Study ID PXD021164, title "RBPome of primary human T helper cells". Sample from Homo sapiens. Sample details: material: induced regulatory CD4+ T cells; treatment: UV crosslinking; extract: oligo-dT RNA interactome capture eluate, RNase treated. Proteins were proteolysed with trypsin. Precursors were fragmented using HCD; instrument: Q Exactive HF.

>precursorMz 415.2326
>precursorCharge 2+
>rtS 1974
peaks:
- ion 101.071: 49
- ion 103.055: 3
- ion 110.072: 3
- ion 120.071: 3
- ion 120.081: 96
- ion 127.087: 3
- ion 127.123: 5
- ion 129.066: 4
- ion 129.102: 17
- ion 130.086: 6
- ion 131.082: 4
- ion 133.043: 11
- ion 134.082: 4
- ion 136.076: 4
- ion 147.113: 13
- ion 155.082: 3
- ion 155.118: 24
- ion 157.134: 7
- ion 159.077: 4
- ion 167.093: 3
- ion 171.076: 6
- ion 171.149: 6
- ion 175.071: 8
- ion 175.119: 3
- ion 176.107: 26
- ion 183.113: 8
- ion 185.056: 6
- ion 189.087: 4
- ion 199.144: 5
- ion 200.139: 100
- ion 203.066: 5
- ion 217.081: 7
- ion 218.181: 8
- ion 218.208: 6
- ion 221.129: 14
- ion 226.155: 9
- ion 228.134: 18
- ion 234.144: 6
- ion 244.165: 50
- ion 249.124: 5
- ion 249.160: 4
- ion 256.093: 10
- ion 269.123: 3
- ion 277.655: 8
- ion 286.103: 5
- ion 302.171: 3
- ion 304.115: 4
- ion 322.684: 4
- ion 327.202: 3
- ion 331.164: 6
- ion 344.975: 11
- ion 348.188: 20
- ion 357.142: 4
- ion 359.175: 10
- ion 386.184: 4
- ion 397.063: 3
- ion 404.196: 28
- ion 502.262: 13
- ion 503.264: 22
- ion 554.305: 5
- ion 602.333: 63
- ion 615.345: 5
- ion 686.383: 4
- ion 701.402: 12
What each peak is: y1 +K (147.113) | y2 +P (244.165) | y3 +C[+57.0215] (404.196) | y4 +V (503.264) | y5 +V (602.333) | y6 +V (701.402) | b1 +[+57.0215]-A (129.066) | b2 +V (228.134) | b3 +V (327.202) | y1-H2O (129.102) | y1-NH3 (130.086) | y2-H2O (226.155) | y3-H2O (386.184) | a1 (101.071) | a2 (200.139) | VV-CO internal (171.149) | VV internal (199.144) | VVC[+57.0215] internal (359.175) | imm C(cam) (133.043)
Interpretation: [+57.0215]-AVVVC[+57.0215]PK
Match confidence: 85%
PTMs: carbamidomethylation on the N-terminus and carbamidomethylation on C5
Formula: C36H64N10O10S
Precursor mass error: -2.5 ppm
Bond coverage: 6 of 6
From protein: Heterogeneous nuclear ribonucleoprotein U (HNRNPU, Q00839)
Protein's organism: Homo sapiens
Precursor neutral mass: 828.451 Da
Stretches of unproven order: none